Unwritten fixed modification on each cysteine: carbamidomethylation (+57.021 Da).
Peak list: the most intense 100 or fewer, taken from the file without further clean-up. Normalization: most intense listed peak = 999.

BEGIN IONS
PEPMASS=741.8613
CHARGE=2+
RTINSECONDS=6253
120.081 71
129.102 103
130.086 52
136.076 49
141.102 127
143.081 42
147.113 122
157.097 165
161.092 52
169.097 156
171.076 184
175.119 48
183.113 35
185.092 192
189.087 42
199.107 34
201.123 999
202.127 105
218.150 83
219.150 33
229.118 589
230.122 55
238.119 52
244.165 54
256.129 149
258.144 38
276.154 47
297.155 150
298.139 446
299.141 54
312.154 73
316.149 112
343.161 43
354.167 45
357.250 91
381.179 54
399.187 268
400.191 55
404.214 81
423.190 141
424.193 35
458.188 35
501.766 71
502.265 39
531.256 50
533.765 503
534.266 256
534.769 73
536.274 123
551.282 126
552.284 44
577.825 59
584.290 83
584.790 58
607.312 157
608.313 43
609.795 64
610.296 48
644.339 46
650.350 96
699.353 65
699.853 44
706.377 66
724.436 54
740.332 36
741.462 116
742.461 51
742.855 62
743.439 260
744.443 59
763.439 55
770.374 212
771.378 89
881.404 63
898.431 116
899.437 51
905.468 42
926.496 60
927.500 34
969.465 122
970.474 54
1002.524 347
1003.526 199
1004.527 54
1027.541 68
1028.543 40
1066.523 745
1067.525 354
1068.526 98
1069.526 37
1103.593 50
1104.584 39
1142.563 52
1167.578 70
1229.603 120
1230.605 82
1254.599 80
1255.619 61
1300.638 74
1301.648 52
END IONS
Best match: DLSTPAQYALM(+15.99)EK - 0.99
Modifications: oxidation on M11; Molecular formula: C64H103N15O23S; Error: +0.6 ppm; Matched intensity: 71%; Protein match: Ras-related protein Rab-34 (RAB34, Q9BZG1); Position in protein: 169-181; Organism: Homo sapiens; Residues whose order the peaks leave open: D1-L2
Matched peaks:
129.102 → y1-H2O
130.086 → y1-NH3
136.076 → immonium Y
141.102 → internal PA-CO
147.113 → y1
161.092 → internal ST-CO
169.097 → internal PA
171.076 → internal ST-H2O
189.087 → internal ST
199.107 → internal TP
201.123 → a2
202.127 → a2 13C
229.118 → b2
230.122 → b2 13C
258.144 → y2-H2O
276.154 → y2
297.155 → internal PAQ
298.139 → b3-H2O
299.141 → b3-H2O 13C
316.149 → b3
399.187 → b4-H2O
400.191 → b4-H2O 13C
423.190 → y3
424.193 → y3 13C
501.766 → y9-CH4SO²⁺
502.265 → y9-CH4SO²⁺ 13C
531.256 → internal PAQYA
533.765 → y9²⁺
534.266 → y9²⁺ 13C
534.769 → y9²⁺ 13C2
536.274 → y4
584.290 → y10²⁺
584.790 → y10²⁺ 13C
607.312 → y5
608.313 → y5 13C
644.339 → internal PAQYAL
706.377 → y6-CH4SO
770.374 → y6
771.378 → y6 13C
881.404 → y7-NH3
898.431 → y7
899.437 → y7 13C
905.468 → y8-CH4SO
969.465 → y8
970.474 → y8 13C
1002.524 → y9-CH4SO
1003.526 → y9-CH4SO 13C
1004.527 → y9-CH4SO 13C2
1066.523 → y9
1067.525 → y9 13C
1068.526 → y9 13C2
1069.526 → y9 13C3
1167.578 → y10
1254.599 → y11

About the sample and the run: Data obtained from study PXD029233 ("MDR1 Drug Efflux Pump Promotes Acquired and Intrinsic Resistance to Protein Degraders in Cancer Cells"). The sample originates from Homo sapiens. Sample conditions: strain: SUM159; material: cancer cells; resistance: MZ1-resistant; extract: total proteome. Enzyme used for proteolysis: trypsin. Fragment ions were generated by HCD.